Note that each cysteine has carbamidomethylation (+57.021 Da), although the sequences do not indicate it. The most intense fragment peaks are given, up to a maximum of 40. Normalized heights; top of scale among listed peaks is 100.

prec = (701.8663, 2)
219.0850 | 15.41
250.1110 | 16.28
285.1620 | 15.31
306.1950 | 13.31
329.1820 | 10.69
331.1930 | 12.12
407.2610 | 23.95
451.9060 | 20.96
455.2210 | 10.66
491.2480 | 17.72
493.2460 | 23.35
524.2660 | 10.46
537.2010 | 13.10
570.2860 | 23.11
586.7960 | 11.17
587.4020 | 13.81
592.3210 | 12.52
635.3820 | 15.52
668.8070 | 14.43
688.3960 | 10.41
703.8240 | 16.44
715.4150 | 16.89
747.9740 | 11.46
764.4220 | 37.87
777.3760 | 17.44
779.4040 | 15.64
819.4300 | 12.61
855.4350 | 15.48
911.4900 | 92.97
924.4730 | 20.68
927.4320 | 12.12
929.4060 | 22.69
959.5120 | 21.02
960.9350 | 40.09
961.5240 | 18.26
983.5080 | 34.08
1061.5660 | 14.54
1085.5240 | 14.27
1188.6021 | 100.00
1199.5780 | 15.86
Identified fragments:
m/z 407.2610: y3
m/z 635.3820: y5
m/z 764.4220: y6
m/z 911.4900: y7
m/z 1188.6021: y9
m/z 329.1820: b3
Peptide call: TLNYFEVEFIK 0.99
Mods: none
Theoretical neutral mass: 1401.7180 Da
Bonds covered: 6 of 10
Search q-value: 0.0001
Source protein: Uncharacterized protein (Fjoh_0657, A5FM81)
Location: 140-150
Species: Flavobacterium johnsoniae

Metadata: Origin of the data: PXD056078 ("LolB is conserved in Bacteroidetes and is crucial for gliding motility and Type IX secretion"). The specimen is from Flavobacterium johnsoniae. The protease used was trypsin. Measurements were performed with timsTOF Pro as the instrument.